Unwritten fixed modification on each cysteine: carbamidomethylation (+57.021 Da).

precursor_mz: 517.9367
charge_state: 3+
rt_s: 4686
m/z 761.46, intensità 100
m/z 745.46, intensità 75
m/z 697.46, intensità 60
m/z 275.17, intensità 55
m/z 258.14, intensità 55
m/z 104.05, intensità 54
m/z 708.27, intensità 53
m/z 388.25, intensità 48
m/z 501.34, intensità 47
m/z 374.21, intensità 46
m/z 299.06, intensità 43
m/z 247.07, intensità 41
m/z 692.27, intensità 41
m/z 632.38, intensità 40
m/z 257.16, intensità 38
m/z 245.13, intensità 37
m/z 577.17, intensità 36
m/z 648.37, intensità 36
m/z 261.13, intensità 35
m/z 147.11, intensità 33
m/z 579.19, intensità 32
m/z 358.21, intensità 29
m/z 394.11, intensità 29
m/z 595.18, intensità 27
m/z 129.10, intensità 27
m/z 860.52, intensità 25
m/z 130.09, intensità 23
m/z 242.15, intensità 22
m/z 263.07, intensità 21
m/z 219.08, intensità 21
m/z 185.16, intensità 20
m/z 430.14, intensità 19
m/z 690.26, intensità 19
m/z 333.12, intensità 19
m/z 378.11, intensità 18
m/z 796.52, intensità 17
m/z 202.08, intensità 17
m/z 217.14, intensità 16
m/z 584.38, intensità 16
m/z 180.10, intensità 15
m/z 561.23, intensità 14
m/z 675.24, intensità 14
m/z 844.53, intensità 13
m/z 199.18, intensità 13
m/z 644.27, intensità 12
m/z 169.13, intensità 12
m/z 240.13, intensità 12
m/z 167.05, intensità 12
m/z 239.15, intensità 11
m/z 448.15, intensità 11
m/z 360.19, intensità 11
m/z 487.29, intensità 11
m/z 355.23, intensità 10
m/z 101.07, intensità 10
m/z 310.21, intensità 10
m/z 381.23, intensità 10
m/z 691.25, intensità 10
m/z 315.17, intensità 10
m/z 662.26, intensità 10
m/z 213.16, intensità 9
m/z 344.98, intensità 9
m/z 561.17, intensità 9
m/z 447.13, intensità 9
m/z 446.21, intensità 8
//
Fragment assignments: 147.11 (y1 +K); 275.17 (y2 +Q); 388.25 (y3 +I); 501.34 (y4 +L); 632.38 (y5 +M); 745.46 (y6 +L); 844.53 (y7 +V); 263.07 (b2 +M(+15.99)D); 394.11 (b3 +M); 595.18 (b5 +SN); 708.27 (b6 +I); 129.10 (y1-H2O); 130.09 (y1-NH3); 257.16 (y2-H2O); 258.14 (y2-NH3); 577.17 (b5-H2O); 644.27 (b6-CH4SO); 690.26 (b6-H2O); 315.17 (SNI internal); 333.12 (MSN internal); 355.23 (LIQ internal); 358.21 (LML internal); 446.21 (MSNI internal); 448.15 (DMSN internal); 101.07 (imm Q); 104.05 (imm M)
First choice: M(+15.99)DMSNIVLMLIQK [50%]; alternatively MDMSNIVLM(+15.99)LIQK [25%]; alternatively MDM(+15.99)SNIVLMLIQK [20%]
These differ only in where the modification sits.

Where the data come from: The biological material was derived from Homo sapiens. Recorded for this sample: material: ejaculated spermatozoa. Cleaved with trypsin. For these spectra the fragmentation method was HCD.